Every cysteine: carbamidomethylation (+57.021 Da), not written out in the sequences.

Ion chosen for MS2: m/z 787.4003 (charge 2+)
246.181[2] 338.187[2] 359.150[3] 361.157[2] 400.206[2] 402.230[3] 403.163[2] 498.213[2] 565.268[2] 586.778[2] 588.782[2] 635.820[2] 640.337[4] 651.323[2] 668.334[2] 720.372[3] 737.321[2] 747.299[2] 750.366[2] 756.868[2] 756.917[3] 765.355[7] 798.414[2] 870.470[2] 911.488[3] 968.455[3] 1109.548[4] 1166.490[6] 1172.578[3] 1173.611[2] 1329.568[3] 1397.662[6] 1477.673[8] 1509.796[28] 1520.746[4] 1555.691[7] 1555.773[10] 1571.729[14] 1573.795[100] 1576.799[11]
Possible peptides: {"RPISADSAIM(ox)NPASK": "good"}
Chemical formula: C65H112N20O23S | Mass error: -4.4 ppm | Intensity explained: 43% | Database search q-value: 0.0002 | Residues the ladder does not order: R1-D6, S7-A8, M10-N11, P12-K15
Peak labels:
  402.230 y4
  586.778 b11²⁺
  640.337 b6
  798.414 b8
  911.488 b9
  1172.578 b11
  1573.795 p

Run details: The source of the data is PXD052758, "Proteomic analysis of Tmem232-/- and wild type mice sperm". In terms of species, the sample is from Mus musculus. Conditions of this sample: material: sperm from caudal epididymis; time: 8 weeks old; multiplexed genotypes: Tmem232 knockout and wild type. The proteins were cleaved with trypsin. Instrument of acquisition: timsTOF Pro. Charge deconvolution was applied to those fragments whose charge was readable.